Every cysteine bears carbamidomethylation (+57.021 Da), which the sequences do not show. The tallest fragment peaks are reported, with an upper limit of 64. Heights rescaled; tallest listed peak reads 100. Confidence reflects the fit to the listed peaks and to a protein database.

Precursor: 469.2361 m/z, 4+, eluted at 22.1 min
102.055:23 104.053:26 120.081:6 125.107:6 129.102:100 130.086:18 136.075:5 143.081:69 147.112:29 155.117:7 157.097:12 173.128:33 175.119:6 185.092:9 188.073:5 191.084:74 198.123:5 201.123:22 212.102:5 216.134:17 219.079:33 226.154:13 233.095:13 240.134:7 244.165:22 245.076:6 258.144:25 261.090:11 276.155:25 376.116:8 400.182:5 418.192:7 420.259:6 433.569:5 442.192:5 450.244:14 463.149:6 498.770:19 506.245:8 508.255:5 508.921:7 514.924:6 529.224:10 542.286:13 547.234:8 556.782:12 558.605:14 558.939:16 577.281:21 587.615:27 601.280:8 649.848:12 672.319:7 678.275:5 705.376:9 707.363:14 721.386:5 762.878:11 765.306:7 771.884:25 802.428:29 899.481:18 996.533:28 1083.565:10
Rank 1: LSMEDSKSPPPKATEEK
P(correct): 0.99
PTMs: none; Chemical formula: C79H132N20O30S; Share of listed intensity explained: 79%; Cleavages seen: 14 of 16; Taxon: Homo sapiens; Precursor neutral mass: 1872.915 Da
Peaks accounted for: imm. E (102.055), imm. M (104.053), y1-18 (129.102), y1-17 (130.086), y1 (147.112), SP-28 internal (157.097), a2 (173.128), SP internal (185.092), SM-28 internal (191.084), SK-18 internal (198.123), b2 (201.123), SK internal (216.134), SM internal (219.079), PK internal (226.154), ME-28 internal (233.095), ED internal (245.076), y2-18 (258.144), ME internal (261.090), y2 (276.155), MED internal (376.116), DSKS internal (418.192), PPPK internal (420.259), y12^3 (433.569), y8^2 (450.244), SMED internal (463.149), y9^2 (498.770), y4 (506.245), y14^3 (514.924), y10^2 (542.286), y15^3 (558.605), y15^3+i (558.939), y5 (577.281), y16^3 (587.615), y12^2 (649.848), y6 (705.376), y13^2 (707.363), y14-18^2 (762.878), y14^2 (771.884), y7 (802.428), y8 (899.481), y9 (996.533), y10 (1083.565)

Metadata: Sample origin: Homo sapiens. Recorded for this sample: method: strong cation exchange fractionation; extract: strong cation exchange peptide fraction; fraction: SCX fraction 4. Cleavage enzyme: trypsin. Method used for fragmentation: HCD.